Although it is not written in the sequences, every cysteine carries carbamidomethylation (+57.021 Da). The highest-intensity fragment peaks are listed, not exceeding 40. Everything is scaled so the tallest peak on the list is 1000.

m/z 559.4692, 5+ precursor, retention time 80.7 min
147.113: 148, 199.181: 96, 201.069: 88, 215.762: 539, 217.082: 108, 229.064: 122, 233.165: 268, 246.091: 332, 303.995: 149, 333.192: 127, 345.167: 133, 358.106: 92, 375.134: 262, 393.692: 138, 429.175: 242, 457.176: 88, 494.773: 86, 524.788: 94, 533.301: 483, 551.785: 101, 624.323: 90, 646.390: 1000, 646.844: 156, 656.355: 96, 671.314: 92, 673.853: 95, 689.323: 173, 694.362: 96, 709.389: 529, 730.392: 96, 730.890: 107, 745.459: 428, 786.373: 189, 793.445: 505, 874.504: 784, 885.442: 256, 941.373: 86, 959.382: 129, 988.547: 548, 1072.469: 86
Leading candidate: LGDHGYDNSLPSMNPFLAAHGPAFHK [60%] or none of these [40%]
What each peak is:
147.113 y1
524.788 y10++
646.844 y12++
656.355 y6
941.373 b9-H2O
959.382 b9
1072.469 b10
Likely also present: MNEVISLWK/2 at m/z 560.30, with b2 246.091, y2 333.192, b3 375.134, y5 646.390, y6 745.459, y7 874.504, y8 988.547

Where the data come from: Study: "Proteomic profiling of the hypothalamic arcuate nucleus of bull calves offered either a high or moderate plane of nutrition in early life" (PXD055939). Derived from Bos taurus. Recorded for this sample: material: hypothalamic arcuate nucleus. The proteins were cleaved with trypsin. Mass spectrometer Q Exactive HF, fragmentation HCD.